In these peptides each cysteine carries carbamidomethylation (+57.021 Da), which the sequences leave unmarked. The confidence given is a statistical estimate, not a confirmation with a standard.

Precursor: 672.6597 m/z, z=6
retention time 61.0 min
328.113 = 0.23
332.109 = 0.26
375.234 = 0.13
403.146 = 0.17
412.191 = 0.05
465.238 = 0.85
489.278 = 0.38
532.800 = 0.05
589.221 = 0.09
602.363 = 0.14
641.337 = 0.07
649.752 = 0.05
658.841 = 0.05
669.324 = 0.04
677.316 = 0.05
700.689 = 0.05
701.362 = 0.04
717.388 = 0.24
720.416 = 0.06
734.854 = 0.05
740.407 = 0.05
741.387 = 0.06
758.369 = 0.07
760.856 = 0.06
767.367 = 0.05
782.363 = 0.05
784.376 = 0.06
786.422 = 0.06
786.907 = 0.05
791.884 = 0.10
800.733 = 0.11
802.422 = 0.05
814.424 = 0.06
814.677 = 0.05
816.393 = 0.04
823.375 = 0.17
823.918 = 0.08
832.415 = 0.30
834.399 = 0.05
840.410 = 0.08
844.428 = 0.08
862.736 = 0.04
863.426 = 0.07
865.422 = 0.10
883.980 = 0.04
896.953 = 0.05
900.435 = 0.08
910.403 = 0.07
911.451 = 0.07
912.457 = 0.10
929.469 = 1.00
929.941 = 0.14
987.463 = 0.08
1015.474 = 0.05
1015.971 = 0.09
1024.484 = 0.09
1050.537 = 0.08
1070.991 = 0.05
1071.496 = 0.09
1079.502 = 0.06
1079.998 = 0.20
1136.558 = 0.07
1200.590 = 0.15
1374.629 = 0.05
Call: LKPPVHYNGPSKAGYVDFEN[Deamidated]GQWATDDIPDDLNSIR with an M+1 precursor
ID confidence: 55%
Competing matches: LKPPVHYN[Deamidated]GPSKAGYVDFENGQWATDDIPDDLNSIR with an M+1 precursor (35%)
Source protein: Double-stranded RNA-specific adenosine deaminase (ADAR, P55265)
Neutral mass: 4029.915 Da (M+1 peak)
What each peak is for the first candidate: internal PDD (328.11), internal TDD (332.11), y3 (375.23), internal ATDD (403.15), y8++ (465.24), y4 (489.28), y5 (602.36), b19+++ (700.69), y6 (717.39), b22+++ (800.73), y7 (832.42), y8-H2O (911.45), y8-H2O M+1 (912.46), y8 (929.47), b19++ (1050.54), b21++ (1136.56), b22++ (1200.59)

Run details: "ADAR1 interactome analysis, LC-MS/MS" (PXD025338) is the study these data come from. Taxonomy: Homo sapiens. The sample: strain: HEK-293T; material: cells. Enzyme: trypsin. Acquisition details: instrument Q Exactive, fragmentation HCD.